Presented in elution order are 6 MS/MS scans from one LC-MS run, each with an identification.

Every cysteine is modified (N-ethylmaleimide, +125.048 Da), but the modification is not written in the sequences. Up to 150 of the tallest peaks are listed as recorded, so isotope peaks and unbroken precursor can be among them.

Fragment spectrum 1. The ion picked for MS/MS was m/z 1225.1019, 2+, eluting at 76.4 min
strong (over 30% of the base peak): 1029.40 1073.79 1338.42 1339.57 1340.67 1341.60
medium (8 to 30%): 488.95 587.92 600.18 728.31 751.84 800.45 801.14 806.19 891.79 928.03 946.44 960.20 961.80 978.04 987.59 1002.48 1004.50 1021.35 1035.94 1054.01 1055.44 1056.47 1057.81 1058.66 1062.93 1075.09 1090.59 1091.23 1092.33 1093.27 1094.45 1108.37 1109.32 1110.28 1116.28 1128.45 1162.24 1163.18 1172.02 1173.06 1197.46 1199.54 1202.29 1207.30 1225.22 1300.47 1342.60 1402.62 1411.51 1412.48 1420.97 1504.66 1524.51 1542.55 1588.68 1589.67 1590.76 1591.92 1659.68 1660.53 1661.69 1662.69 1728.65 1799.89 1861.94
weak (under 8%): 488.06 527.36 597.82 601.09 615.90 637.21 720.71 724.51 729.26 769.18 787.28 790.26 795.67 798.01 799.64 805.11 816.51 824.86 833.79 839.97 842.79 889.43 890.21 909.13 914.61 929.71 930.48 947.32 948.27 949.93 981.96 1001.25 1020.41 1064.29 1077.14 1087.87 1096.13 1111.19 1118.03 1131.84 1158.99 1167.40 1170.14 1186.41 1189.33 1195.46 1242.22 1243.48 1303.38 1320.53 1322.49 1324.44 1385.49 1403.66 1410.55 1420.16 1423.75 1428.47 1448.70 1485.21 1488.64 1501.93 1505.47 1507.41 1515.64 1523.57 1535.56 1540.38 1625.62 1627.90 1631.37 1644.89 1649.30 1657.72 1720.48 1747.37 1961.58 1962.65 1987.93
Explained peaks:
| m/z | ion |
|---|---|
| 1029.40 | y9 |
| 1728.65 | y16 |
| 1128.45 | y10 |
| 1199.54 | y11 |
| 1402.62 | b14-18 |
| 1799.89 | y17 |
| 1021.35 | b10 |
| 1542.55 | y14 |
| 1300.47 | y12 |
| 600.18 | y11(2+) |
| 1657.72 | y15 |
| 1535.56 | b15 |
| 1303.38 | b13-18 |
| 1987.93 | y19 |
| 1410.55 | y13-18 |
Proposed peptides:
  SQVFSTAADNQTAVDINVVQGER	0.99

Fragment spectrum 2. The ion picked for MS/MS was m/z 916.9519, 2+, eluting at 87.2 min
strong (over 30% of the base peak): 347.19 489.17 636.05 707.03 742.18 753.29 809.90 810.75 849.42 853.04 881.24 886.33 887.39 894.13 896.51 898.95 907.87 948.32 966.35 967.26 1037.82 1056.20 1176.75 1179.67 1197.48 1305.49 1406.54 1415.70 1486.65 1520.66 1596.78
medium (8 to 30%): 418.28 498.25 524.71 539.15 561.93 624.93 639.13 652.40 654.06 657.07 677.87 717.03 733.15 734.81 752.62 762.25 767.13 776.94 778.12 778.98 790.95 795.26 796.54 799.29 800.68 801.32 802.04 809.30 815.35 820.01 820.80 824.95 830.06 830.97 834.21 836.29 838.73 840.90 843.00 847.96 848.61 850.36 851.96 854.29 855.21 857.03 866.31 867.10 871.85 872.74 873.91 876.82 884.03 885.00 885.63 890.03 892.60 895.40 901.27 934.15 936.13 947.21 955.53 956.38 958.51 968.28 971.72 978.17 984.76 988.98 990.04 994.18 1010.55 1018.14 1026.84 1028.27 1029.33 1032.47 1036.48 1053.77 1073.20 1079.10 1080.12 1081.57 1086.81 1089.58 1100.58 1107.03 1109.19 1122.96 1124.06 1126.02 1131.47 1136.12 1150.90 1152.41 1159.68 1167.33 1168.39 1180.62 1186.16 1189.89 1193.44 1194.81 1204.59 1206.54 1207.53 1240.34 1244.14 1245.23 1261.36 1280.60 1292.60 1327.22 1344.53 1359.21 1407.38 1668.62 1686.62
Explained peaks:
| m/z | ion |
|---|---|
| 1176.75 | y10 |
| 636.05 | y6 |
| 707.03 | y7 |
| 489.17 | y5 |
| 907.87 | parent-18(2+) |
| 948.32 | y9 |
| 1406.54 | y12 |
| 1486.65 | b13 |
| 1305.49 | y11 |
| 1520.66 | y13 |
| 1415.70 | b12 |
| 1197.48 | b10 |
| 347.19 | y3 |
| 418.28 | y4 |
| 1344.53 | b11 |
| 1407.38 | y12 13C |
| 657.07 | b6 |
| 639.13 | b6-18 |
Proposed peptides:
  VNVNTECQLAFAAATR	0.99

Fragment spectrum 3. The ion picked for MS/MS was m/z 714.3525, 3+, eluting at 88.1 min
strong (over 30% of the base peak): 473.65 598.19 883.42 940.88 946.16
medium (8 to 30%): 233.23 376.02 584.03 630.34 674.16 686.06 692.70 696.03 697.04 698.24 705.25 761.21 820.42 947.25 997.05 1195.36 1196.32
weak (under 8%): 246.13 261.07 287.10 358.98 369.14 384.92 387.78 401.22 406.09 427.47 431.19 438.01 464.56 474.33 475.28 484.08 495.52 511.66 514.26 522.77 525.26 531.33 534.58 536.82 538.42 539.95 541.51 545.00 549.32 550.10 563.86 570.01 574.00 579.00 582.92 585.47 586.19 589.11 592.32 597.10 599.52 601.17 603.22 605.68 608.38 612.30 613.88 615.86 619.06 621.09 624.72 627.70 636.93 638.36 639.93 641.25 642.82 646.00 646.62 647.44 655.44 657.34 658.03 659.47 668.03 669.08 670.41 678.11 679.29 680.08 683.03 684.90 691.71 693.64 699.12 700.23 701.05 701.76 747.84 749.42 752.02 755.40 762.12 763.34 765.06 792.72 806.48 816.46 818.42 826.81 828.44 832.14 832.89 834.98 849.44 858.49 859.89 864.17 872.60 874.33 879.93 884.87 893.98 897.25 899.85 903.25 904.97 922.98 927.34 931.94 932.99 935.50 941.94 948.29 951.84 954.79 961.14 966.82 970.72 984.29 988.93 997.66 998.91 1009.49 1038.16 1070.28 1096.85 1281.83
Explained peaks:
| m/z | ion |
|---|---|
| 940.88 | y16(2+) |
| 883.42 | y15(2+) |
| 598.19 | b10(2+) |
| 946.16 | y8 |
| 473.65 | y8(2+) |
| 1195.36 | b10 |
| 376.02 | b3 |
| 1196.32 | b10 13C |
| 947.25 | y8 13C |
| 233.23 | a2 |
| 820.42 | b7 |
| 261.07 | b2 |
Proposed peptides:
  FLDPPLHEFVPTDEEDIK	0.99

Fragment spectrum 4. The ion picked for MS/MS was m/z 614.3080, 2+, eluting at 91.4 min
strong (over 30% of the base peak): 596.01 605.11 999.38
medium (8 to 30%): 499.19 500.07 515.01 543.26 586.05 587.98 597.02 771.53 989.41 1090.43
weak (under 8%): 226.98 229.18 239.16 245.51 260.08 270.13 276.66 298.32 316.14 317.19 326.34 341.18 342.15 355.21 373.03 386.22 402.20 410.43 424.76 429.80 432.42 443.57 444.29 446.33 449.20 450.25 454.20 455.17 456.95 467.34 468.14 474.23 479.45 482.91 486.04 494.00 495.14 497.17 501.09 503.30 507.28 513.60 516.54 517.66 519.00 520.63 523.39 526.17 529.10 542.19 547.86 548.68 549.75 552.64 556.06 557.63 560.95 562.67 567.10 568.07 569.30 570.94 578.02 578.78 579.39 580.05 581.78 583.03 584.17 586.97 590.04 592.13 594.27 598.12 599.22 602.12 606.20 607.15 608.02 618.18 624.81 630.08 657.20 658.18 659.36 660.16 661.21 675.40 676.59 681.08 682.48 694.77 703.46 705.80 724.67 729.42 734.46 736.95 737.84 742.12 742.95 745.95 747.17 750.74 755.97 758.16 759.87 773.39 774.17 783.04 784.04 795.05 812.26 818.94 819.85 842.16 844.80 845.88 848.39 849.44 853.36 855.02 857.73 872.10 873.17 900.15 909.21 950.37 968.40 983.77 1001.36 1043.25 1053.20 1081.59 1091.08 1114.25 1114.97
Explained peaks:
| m/z | ion |
|---|---|
| 605.11 | parent-18(2+) |
| 999.38 | y7 |
| 500.07 | y7(2+) |
| 771.53 | y6 |
| 543.26 | y5 |
| 968.40 | b7 |
| 229.18 | b2 |
| 260.08 | y2 |
| 444.29 | y4 |
| 950.37 | b7-18 |
Proposed peptides:
  LDCCVAIIK	0.99

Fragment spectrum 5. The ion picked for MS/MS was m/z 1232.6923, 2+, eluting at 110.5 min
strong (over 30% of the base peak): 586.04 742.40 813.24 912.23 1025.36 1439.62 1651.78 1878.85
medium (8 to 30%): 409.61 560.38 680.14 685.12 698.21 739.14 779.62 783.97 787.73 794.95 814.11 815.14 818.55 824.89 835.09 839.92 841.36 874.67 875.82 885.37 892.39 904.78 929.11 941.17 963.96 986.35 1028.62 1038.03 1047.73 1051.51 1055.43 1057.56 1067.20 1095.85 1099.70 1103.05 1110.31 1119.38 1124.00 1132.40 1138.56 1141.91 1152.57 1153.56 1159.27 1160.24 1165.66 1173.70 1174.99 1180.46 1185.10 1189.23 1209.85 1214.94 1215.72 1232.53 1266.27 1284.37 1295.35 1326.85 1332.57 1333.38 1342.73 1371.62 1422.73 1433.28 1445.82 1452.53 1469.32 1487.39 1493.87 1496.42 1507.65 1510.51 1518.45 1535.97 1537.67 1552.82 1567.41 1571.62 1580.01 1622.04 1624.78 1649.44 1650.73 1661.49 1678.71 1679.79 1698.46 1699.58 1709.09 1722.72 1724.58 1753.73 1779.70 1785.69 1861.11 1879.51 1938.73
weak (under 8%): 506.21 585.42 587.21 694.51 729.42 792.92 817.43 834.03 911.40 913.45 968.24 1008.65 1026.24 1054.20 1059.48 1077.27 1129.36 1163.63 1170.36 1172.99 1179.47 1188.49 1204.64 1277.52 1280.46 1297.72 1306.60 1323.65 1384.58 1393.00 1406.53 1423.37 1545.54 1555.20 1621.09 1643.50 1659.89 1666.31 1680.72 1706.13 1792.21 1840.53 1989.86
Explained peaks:
| m/z | ion |
|---|---|
| 586.04 | y6 |
| 1878.85 | b20 |
| 813.24 | y9 |
| 912.23 | y10 |
| 742.40 | y8 |
| 1025.36 | y11 |
| 1651.78 | b17 |
| 1439.62 | b15 |
| 1552.82 | b16 |
| 814.11 | y9 13C |
| 1138.56 | y12 |
| 1722.72 | b18 |
| 1779.70 | b19 |
| 1624.78 | y17 |
| 1055.43 | y22(2+) |
| 1753.73 | y18 |
| 685.12 | y7 |
| 1537.67 | y16 |
| 587.21 | y6 13C |
| 1026.24 | y11 13C |
Proposed peptides:
  VALASGLVESGDNIIIVAGVPVGTGR	0.90

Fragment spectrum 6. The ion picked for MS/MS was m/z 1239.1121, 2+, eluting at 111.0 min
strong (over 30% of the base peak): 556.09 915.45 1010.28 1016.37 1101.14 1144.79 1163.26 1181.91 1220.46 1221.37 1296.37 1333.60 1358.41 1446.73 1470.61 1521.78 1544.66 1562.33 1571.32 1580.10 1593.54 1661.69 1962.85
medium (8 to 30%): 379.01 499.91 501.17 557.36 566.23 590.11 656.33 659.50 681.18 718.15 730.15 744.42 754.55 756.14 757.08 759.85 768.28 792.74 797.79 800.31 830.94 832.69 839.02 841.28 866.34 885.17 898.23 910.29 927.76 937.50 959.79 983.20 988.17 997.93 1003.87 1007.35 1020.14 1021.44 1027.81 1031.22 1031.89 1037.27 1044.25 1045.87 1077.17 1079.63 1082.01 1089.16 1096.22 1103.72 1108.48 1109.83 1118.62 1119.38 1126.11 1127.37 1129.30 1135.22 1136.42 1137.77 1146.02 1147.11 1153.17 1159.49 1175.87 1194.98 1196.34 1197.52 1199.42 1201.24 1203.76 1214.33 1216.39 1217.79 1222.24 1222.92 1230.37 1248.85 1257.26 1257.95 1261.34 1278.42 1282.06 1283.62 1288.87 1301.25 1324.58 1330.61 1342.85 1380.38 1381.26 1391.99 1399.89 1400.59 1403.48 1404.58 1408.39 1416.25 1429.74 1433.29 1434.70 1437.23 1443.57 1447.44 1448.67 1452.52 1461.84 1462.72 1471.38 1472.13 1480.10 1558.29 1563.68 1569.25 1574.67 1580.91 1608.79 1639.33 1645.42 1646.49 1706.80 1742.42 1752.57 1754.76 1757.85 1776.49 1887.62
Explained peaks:
| m/z | ion |
|---|---|
| 1220.46 | y10 |
| 1446.73 | y12 |
| 1962.85 | y16 |
| 1016.37 | y8 |
| 1221.37 | y10 13C |
| 1333.60 | y11 |
| 1163.26 | y9 |
| 915.45 | y7 |
| 1661.69 | y14 |
| 1544.66 | b15-18 |
| 1574.67 | y13 |
| 1461.84 | b14 |
| 1443.57 | b14-18 |
| 885.17 | b9-18 |
| 681.18 | y5 |
| 566.23 | y4 |
| 768.28 | y6 |
| 1462.72 | b14 13C |
| 1127.37 | b11-17 |
Proposed peptides:
  GTGTVVWDSQLLGFTFSDMFIR	0.99
Taxon: Mus musculus

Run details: Protein digestion was performed with trypsin. Fragmentation was carried out by CID, with Orbitrap Fusion Lumos as the instrument. Fragments were measured at unit resolution, so match them within 0.5 m/z.